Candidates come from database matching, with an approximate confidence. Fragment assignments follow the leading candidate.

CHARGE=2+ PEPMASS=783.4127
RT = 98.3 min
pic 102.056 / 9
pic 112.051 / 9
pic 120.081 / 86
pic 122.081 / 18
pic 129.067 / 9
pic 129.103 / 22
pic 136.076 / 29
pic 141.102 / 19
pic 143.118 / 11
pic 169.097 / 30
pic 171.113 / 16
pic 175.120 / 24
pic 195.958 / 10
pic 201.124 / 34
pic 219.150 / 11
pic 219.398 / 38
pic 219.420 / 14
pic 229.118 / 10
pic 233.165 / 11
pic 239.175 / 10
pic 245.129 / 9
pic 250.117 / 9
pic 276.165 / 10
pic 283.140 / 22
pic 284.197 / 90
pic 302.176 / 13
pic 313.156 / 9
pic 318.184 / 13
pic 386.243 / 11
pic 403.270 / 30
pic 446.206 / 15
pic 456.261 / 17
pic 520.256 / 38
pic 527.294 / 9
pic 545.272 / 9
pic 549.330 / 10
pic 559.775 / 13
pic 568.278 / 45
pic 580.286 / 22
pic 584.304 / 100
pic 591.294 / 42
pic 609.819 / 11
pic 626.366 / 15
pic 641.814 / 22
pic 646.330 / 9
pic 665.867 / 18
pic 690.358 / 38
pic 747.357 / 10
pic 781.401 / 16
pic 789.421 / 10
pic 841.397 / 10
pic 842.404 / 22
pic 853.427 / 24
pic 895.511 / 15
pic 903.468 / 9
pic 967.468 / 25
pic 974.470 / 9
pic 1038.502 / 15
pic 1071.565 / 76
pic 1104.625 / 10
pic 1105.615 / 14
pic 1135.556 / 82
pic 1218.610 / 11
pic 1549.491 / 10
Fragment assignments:
ion	m/z
y1	175.12
y2	276.17
y4	520.26
y5	591.29
y6	690.36
y7	853.43
y8	967.47
y9	1038.50
y10	1135.56
y10^2	568.28
y11^2	641.81
b2	171.11
b3	284.20
y5-CH4SO	527.29
y6-CH4SO	626.37
y7-CH4SO	789.42
y8-CH4SO	903.47
y10-CH4SO	1071.57
y10-NH3^2	559.78
y11-CH4SO^2	609.82
a2	143.12
internal-PA-CO	141.10
internal-PA	169.10
internal-FP	245.13
internal-PAN	283.14
internal-GLF	318.18
internal-PANY	446.21
internal-PANYV	545.27
Imm-F	120.08
Imm-Y	136.08
Ranking: {"LGLFPANYVAPM[Oxidation]TR": "high"}
PTMs: oxidation on M12 | Molecular formula: C72H112N18O19S | Monoisotopic mass: 1564.8072 Da | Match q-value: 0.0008 | Protein match: GRB2-related adapter protein 2 (GRAP2, O75791) | Protein positions: 317-330 | Organism: Homo sapiens | Precursor neutral mass: 1564.811 Da | Residues the ladder does not order: L1-G2, P11-M12

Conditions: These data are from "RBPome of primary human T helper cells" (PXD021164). Species sampled: Homo sapiens. The study maps RNA-binding proteins (the RBPome) of primary T helper cells by UV crosslinking followed by oligo-dT RNA interactome capture and orthogonal organic phase separation. This human RNA interactome capture subset compares UV-crosslinked with non-crosslinked CD4+ T cell blasts cultured under TH0 conditions from separate donors, plus one induced regulatory T cell sample. UV crosslinking, oligo-dT capture, RNase A elution, acetone precipitation, urea denaturation, reduction/alkylation, Lys-C/trypsin digestion, C18 StageTip; EASY-nLC 1000, 50 cm C18 column, 100-min gradient, Q Exactive HF-X, DDA top 12 HCD, positive mode. Experimental condition: material: induced regulatory CD4+ T cells; treatment: UV crosslinking; extract: oligo-dT RNA interactome capture eluate, RNase treated. Enzymatic digestion was performed using trypsin. Fragmentation was carried out by HCD.